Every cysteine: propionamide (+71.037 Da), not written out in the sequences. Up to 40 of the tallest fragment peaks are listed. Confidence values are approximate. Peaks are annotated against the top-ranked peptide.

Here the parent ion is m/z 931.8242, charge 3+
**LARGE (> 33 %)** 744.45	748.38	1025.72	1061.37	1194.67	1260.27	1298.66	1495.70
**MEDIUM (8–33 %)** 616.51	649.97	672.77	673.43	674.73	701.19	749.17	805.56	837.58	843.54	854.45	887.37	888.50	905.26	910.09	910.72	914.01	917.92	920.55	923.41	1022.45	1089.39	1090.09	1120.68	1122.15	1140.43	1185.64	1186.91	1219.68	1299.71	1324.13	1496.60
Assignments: 616.51 [y5], 649.97 [b11^2], 673.43 [y6], 744.45 [y7], 748.38 [y13^2], 837.58 [b14^2], 843.54 [y8], 910.09 [b15-H2O^2], 923.41 [b8], 1022.45 [b9], 1025.72 [b17^2], 1061.37 [b18^2], 1089.39 [b19^2 or y19-H2O^2], 1120.68 [y10], 1185.64 [b10], 1194.67 [b21^2], 1260.27 [b22^2], 1298.66 [b11], 1299.71 [b11 13C], 1324.13 [b23^2], 1495.70 [y13], 1496.60 [y13 13C]
Assignment: IKELNPEVVYIPDYYNVAGPIMQK
P(correct): 99%
Share of listed intensity explained: 71%
Cleavages seen: 12 of 23
From protein: Amino acid-binding protein (CPZ25_019040, A0A4P9CEZ6)
Taxon: Eubacterium maltosivorans
Precursor neutral mass: 2792.451 Da

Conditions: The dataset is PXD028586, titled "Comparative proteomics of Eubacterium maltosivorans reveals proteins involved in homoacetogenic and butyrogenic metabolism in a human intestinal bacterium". Sample source (organism): Eubacterium maltosivorans. Experimental condition: material: cells; time: late exponential phase. Proteolytic enzyme: trypsin. Peptides were fragmented with CID and the spectra were recorded on LTQ Orbitrap. The fragment scans are low resolution (about ±0.5 m/z).